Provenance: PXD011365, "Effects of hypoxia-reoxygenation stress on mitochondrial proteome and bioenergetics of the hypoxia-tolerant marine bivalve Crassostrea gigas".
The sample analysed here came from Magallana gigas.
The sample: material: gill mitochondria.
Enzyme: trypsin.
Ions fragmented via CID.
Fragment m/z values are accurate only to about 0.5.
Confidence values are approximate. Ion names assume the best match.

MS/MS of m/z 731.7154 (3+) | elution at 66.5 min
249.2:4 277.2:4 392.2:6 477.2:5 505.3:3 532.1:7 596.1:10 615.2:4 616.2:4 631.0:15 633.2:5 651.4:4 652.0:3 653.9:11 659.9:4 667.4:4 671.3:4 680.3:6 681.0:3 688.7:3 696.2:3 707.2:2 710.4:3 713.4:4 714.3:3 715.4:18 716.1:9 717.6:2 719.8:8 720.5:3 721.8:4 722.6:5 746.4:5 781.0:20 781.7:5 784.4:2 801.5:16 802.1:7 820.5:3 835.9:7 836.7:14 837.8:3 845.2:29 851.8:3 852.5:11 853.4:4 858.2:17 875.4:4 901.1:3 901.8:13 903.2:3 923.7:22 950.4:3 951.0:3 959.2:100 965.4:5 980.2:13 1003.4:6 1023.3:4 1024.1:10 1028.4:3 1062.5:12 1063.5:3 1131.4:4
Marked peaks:
667.4  y5
852.5  y7
965.4  y8
1062.5  y9
596.1  y10²⁺
659.9  y11²⁺
781.0  y13²⁺
845.2  y14²⁺
901.8  y15²⁺
959.2  y16²⁺
277.2  b2
392.2  b3
505.3  b4
633.2  b5
746.4  b6
875.4  b7
1003.4  b8
1131.4  b9
671.3  b11²⁺
715.4  y12-H2O²⁺
616.2  b5-NH3
858.2  b7-NH3
853.4  y7 isotope
1063.5  y9 isotope
Putative peptide: FEDIQLEQKPLGQFMLEK
Match probability: 99%
Formula: C100H157N23O30S
Monoisotopic mass: 2192.1187 Da
Precursor mass error: +2.6 ppm
Matched intensity: 55%
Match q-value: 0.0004
Measured neutral mass: 2192.124 Da